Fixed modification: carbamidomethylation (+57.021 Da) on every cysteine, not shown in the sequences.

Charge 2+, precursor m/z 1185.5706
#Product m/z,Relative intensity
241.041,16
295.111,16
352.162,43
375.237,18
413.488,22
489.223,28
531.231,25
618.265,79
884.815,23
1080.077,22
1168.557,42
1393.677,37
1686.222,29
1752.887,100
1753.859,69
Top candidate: DVHHEPVYPQPPFSYSDLSR (fairly high, 90%)
Monoisotopic mass: 2369.1077 Da
Precursor error: +8.0 ppm
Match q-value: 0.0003
Measured neutral mass: 2369.127 Da
Order taken from the database: D1-H3, P6-Y8, P9-Q10, P11-D17, L18-R20
Assigned peaks: 375.237 y3; 1168.557 y10; 1393.677 y12; 352.162 b3; 489.223 b4; 618.265 b5

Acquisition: The proteins were cleaved with trypsin. Mass spectrometer: Q Exactive.